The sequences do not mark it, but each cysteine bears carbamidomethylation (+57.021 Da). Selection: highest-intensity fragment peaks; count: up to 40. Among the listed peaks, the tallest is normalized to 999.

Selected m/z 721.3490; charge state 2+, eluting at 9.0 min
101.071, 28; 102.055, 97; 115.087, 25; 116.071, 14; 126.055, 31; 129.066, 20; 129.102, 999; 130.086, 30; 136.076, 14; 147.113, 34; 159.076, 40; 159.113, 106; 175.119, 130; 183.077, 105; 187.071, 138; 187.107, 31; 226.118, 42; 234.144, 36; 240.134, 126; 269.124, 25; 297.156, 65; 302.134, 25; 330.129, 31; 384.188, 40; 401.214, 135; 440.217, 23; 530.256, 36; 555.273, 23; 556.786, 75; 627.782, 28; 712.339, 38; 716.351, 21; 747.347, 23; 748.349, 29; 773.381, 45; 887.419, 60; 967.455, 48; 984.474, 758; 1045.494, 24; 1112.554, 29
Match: [+42.0106]-TGEKPNGSVEPER [0.99]
Monoisotopic mass: 1440.6845 Da
Matched intensity: 57%
Bonds covered: 8 of 12
Protein: Secretogranin-2 (SCG2, P13521)
Protein positions: 371-383
Protein's organism: Homo sapiens
Residues whose order the peaks leave open: T1-E3, S8-V9, P11-E12
Interpreted peaks:
101.071, 28 unassigned; 102.055, 97 Imm-E; 115.087, 25 unassigned; 116.071, 14 a1; 126.055, 31 unassigned; 129.066, 20 unassigned; 129.102, 999 unassigned; 130.086, 30 unassigned; 136.076, 14 unassigned; 147.113, 34 unassigned; 159.076, 40 internal GE-CO; 159.113, 106 internal SV-CO; 175.119, 130 y1; 183.077, 105 b2-H2O; 187.071, 138 internal GE; 187.107, 31 internal SV; 226.118, 42 unassigned; 234.144, 36 unassigned; 240.134, 126 unassigned; 269.124, 25 internal PNG; 297.156, 65 unassigned; 302.134, 25 a3; 330.129, 31 b3; 384.188, 40 y3-NH3; 401.214, 135 y3; 440.217, 23 b4-H2O; 530.256, 36 y4; 555.273, 23 b5; 556.786, 75 y10++; 627.782, 28 unassigned; 712.339, 38 p-H2O++; 716.351, 21 y6; 747.347, 23 unassigned; 748.349, 29 unassigned; 773.381, 45 y7; 887.419, 60 y8; 967.455, 48 y9-NH3; 984.474, 758 y9; 1045.494, 24 unassigned; 1112.554, 29 y10

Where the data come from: The sample derives from Homo sapiens. Experimental condition: run type: fraction series; material: post-mortem brain tissue; clinical group: dementia; fraction: ERLIC fraction 11. The enzyme used for digestion was trypsin. The fragments were produced by HCD.